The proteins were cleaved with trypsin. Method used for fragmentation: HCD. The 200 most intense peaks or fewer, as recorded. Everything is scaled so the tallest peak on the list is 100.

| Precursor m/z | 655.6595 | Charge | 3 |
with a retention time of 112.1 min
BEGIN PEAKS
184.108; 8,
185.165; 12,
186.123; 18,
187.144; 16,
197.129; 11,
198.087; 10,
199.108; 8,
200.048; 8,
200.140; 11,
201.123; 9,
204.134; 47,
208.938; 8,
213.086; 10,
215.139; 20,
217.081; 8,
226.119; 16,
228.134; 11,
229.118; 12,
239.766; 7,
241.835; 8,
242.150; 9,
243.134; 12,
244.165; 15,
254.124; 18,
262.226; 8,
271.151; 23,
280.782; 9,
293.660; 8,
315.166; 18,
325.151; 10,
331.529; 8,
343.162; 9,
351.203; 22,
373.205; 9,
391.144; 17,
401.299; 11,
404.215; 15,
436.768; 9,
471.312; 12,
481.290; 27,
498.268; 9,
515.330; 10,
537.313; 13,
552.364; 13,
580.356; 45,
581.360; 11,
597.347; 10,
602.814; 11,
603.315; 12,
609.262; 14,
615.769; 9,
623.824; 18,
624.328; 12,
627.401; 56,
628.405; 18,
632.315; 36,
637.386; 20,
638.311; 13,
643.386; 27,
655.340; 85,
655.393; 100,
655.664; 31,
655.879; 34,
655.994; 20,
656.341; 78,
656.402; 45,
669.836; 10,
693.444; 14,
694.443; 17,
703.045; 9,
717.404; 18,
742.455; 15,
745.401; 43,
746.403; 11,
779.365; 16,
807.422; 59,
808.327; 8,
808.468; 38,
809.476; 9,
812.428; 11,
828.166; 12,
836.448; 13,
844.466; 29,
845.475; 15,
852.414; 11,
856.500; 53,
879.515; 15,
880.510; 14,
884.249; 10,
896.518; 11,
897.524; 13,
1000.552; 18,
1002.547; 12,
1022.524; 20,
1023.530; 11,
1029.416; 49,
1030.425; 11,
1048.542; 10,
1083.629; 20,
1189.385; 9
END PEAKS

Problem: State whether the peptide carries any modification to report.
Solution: Nope.

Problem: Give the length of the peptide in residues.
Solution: 17 residues long.

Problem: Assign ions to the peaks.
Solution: 1029.416 y9+, 204.134 y2+, 580.356 b5+, 808.468 b7+, 655.664 precursor+++, 481.290 b4+, 271.151 b2+, 351.203 y3+, 655.994 precursor+++ isotope, 254.124 b2-NH3+, 186.123 y2-H2O+, 693.444 b6+, 552.364 a5+, 603.315 b11-H2O++, 581.360 b5+ isotope, 1030.425 y9+ isotope, 669.836 b12++, 809.476 b7+ isotope, 498.268 y4+

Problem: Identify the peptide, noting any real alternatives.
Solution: NRPLVLDKGDDDEFFGK
ID confidence: firm, 99%
Apparently also in the isolation window: LDGGINVQLINR (2+, m/z 656.37): 229.118 b2+, 343.162 b4+, 515.330 y4+, 643.386 y5+, 742.455 y6+, 856.500 y7+, 1083.629 y10+